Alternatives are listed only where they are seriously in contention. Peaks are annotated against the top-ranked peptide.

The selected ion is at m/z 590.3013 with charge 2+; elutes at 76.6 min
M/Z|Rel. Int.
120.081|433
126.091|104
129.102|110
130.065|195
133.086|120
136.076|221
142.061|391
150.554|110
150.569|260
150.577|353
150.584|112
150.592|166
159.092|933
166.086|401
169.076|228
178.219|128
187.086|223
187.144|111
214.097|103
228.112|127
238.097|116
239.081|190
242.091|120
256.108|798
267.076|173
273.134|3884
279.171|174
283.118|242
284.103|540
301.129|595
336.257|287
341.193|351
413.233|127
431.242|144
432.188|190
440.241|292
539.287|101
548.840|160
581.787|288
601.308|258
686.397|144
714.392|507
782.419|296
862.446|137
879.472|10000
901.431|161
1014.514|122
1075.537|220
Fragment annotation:
y1 +F	166.086
y2 +L	279.171
y4 +PY	539.287
y6 +SR	782.419
y7 +P	879.472
y7^2	440.241
b2 +NW	301.129
b7	901.431
b8 +L	1014.514
y7-NH3	862.446
b2-H2O	283.118
b2-NH3	284.103
a2	273.134
prec-NH3^2	581.787
PSR internal	341.193
PSRPY internal	601.308
PSRPYL internal	714.392
imm F	120.081
imm Y	136.076
imm W	159.092
Best match: NWPSRPYLF 99%
Mods: none | Intensity explained: 78% | Bonds covered: 5 of 8 | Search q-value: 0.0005 | Organism: Homo sapiens | Neutral mass: 1178.588 Da

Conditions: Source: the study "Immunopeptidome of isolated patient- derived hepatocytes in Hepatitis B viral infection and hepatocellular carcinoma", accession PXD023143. The sample material stems from Homo sapiens. Sample details: extract: HLA-I bound peptides (immunoprecipitation). The experiment did not involve protease digestion of the sample. Measured on Orbitrap Fusion Lumos (HCD).